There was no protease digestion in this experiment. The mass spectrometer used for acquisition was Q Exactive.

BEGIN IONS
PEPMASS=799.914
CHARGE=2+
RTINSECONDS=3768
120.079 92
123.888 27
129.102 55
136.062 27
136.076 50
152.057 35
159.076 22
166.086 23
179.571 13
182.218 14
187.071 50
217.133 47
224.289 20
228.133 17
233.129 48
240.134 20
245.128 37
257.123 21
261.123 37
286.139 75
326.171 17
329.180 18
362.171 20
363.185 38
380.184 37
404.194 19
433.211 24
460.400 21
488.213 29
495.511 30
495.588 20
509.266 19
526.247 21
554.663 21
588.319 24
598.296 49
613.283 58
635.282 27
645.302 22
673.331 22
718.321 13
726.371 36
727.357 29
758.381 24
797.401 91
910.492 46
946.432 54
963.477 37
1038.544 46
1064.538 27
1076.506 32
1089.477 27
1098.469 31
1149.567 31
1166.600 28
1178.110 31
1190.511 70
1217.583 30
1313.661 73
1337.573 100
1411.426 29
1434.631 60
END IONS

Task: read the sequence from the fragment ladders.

The precursor ion (m/z 799.914, charge 2+) has a neutral mass of 1597.813 Da.

The y ladder begins at 19.018 (water plus a proton) and is read from the C-terminus:
y 363.185: +344.167 = unidentified residues
y 526.247: +163.062 = Y
y 613.283: +87.036 = S
y 726.371: +113.088 = L/I
y 797.401: +71.030 = A
y 910.492: +113.091 = L/I
y 1038.544: +128.052 = Q
y 1166.600: +128.056 = Q
y 1313.661: +147.061 = F
Remainder from the last y ion to MH+: 285.16 = a gap that could be E + R, or V + W

Start at 1.007 (a proton) and follow the b series from the N-terminus:
b 187.071: +186.064 = a gap that could be W, or A + D, or E + G
b 286.139: +99.068 = V
b 433.211: +147.072 = F

Sequence with mass gaps: <186.064>VFQQLALSY<344.167>. L = Leu or Ile.

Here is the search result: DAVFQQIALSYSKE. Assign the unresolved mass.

Gap 186.064 -> DA (186.064)
Gap 344.167 -> SKE (344.170)
Whole peptide: calculated 1597.799 Da, measured 1597.813.

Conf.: almost certain
Fragment assignments: 120.079 [Imm-F], 797.401 [y(7)], 286.139 [b(3)], 1313.661 [y(11)], 613.283 [y(5)], 136.076 [Imm-Y], 187.071 [b(2)], 1038.544 [y(9)], 910.492 [y(8)], 363.185 [y(3)], 726.371 [y(6)], 1149.567 [y(10)-NH3], 1166.600 [y(10)], 433.211 [b(4)], 159.076 [a(2)], 526.247 [y(4)], 404.194 [int. FQQ]